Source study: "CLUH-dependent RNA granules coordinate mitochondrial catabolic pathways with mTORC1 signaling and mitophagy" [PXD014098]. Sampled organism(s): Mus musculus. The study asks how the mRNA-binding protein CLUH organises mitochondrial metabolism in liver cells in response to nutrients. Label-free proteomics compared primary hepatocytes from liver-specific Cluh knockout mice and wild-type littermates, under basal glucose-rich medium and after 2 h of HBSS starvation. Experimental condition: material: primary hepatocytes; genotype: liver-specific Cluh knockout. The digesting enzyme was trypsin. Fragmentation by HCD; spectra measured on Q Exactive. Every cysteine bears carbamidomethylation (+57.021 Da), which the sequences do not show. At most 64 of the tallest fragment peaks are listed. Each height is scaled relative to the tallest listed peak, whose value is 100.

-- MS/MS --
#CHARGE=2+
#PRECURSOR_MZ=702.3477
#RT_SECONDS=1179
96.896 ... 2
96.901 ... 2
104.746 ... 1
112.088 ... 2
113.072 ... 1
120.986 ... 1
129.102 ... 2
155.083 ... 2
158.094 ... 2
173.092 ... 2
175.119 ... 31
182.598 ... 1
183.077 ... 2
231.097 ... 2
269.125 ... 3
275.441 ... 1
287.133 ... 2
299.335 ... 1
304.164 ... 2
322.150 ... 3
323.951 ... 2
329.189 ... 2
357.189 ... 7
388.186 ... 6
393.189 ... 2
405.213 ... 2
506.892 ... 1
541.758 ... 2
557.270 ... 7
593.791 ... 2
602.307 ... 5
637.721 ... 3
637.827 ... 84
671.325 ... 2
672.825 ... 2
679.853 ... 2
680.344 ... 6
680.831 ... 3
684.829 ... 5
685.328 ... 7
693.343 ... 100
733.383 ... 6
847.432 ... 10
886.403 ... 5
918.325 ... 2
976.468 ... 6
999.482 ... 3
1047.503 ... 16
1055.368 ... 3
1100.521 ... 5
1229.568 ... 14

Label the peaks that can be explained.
{"imm(R-NH3)": 112.088, "y1-NH3": 158.094, "a2": 173.092, "y1": 175.119, "b2-H2O": 183.077, "internal TE": 231.097, "y2-NH3": 287.133, "y2": 304.164, "a3": 329.189, "b3": 357.189, "y3-NH3": 388.186, "y3": 405.213, "b10-H2O++": 541.758, "b5": 557.270, "y10-NH3++": 593.791, "y10++": 602.307, "y11++": 637.827, "prec-H2O++": 693.343, "y6": 733.383, "y7": 847.432, "b8": 886.403, "y8": 976.468, "b9": 999.482, "y9": 1047.503, "b10": 1100.521, "b11": 1229.568}

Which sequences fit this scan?
EARAENSQLTER
Conf.: 0.99

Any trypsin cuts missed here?
Yes, 1; the enzyme did not cut after R3.

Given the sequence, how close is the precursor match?
Since the calculated m/z is 702.3473, the error works out to +0.6 ppm.

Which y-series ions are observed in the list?
y1, y2, y3, y6, y7, y8, y9, y10 and y11.

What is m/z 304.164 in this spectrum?
m/z 304.164 is due to y2, that is, the last 2 residues (ER), charge 1+.